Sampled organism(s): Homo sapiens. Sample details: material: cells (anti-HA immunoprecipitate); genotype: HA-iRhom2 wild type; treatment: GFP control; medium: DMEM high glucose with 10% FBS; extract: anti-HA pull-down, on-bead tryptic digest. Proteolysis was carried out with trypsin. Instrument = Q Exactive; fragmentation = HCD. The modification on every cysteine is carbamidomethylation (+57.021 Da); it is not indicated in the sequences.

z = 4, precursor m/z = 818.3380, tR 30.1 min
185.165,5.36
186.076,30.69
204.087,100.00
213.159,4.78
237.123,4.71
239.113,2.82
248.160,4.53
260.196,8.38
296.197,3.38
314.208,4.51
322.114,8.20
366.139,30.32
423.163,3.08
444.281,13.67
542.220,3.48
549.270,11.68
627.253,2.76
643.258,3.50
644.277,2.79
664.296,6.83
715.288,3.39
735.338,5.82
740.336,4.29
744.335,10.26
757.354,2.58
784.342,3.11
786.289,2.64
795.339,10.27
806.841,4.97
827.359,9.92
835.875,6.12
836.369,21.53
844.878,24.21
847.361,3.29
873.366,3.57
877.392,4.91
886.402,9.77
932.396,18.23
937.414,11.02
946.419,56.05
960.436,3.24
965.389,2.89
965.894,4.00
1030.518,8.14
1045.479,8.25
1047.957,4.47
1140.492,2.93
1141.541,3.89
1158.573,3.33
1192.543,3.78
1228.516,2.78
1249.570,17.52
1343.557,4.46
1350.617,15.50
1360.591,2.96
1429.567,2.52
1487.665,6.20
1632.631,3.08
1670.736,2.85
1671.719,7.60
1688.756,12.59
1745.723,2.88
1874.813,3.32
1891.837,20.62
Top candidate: SNHTGFLHMDCEIK plus an N-glycan near 1582 Da; its composition is open (90%)
Measured neutral mass: 3269.323 Da
Interpreted peaks:
185.165,5.36 unassigned
186.076,30.69 oxonium HexNAc-H2O
204.087,100.00 oxonium HexNAc
213.159,4.78 unassigned
237.123,4.71 unassigned
239.113,2.82 int(HT)
248.160,4.53 unassigned
260.196,8.38 y2+
296.197,3.38 unassigned
314.208,4.51 unassigned
322.114,8.20 b3-NH3+
366.139,30.32 oxonium HexHexNAc
423.163,3.08 b4-NH3+
444.281,13.67 unassigned
542.220,3.48 unassigned
549.270,11.68 y4+
627.253,2.76 b6-NH3+
643.258,3.50 unassigned
644.277,2.79 b6+
664.296,6.83 y5+
715.288,3.39 b12++
735.338,5.82 y12-H2O++
740.336,4.29 b7-NH3+
744.335,10.26 y12++
757.354,2.58 b7+
784.342,3.11 unassigned
786.289,2.64 unassigned
795.339,10.27 y6+
806.841,4.97 unassigned
827.359,9.92 unassigned
835.875,6.12 unassigned
836.369,21.53 unassigned
844.878,24.21 Y0++
847.361,3.29 unassigned
873.366,3.57 unassigned
877.392,4.91 b8-NH3+
886.402,9.77 unassigned
932.396,18.23 y7+
937.414,11.02 unassigned
946.419,56.05 Y1++
960.436,3.24 unassigned
965.389,2.89 unassigned
965.894,4.00 unassigned
1030.518,8.14 unassigned
1045.479,8.25 y8+
1047.957,4.47 Y2++
1140.492,2.93 b10+
1141.541,3.89 unassigned
1158.573,3.33 unassigned
1192.543,3.78 y9+
1228.516,2.78 unassigned
1249.570,17.52 y10+
1343.557,4.46 unassigned
1350.617,15.50 y11+
1360.591,2.96 unassigned
1429.567,2.52 b12+
1487.665,6.20 y12+
1632.631,3.08 unassigned
1670.736,2.85 unassigned
1671.719,7.60 unassigned
1688.756,12.59 Y0+
1745.723,2.88 unassigned
1874.813,3.32 unassigned
1891.837,20.62 Y1+